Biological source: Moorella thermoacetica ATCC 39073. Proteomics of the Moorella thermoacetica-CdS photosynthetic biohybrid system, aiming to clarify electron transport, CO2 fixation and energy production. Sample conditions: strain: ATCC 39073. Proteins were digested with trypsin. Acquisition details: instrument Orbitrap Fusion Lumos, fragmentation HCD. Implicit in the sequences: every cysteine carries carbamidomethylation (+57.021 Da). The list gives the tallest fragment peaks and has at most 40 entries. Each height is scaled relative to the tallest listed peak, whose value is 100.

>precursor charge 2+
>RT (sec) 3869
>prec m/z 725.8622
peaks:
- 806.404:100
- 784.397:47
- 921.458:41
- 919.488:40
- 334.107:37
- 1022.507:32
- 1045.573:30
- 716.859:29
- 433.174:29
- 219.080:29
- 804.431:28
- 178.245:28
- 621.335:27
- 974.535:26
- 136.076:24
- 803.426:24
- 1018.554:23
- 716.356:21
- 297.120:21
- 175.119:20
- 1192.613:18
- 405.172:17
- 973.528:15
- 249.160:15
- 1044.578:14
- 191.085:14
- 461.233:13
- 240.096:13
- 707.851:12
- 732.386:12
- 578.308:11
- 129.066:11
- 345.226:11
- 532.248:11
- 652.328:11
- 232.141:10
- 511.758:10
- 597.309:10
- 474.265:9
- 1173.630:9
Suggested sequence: EQGLTHYFEIGR isolated at M+1
Estimated probability: 90%
Modified residues: none
Formula: C65H96N18O20
Neutral mass: 1449.710 Da (M+1 peak)
Labelled peaks: 136.076 -> imm Y | 175.119 -> y1 | 232.141 -> y2 | 240.096 -> b2-18 | 297.120 -> b3-18 | 345.226 -> y3 | 461.233 -> y7^2 | 474.265 -> y4 | 511.758 -> y8^2 | 621.335 -> y5 | 652.328 -> y11-17^2 | 716.356 -> p-18^2 | 716.859 -> p-18^2 13C | 784.397 -> y6 | 921.458 -> y7 | 1022.507 -> y8 | 1192.613 -> y10
Likely interfering peptide: LYQAGIASVEIER, 2+, precursor 724.89. Ions: 732.386 -> y6 | 803.426 -> y7 | 804.431 -> b8 | 973.528 -> y9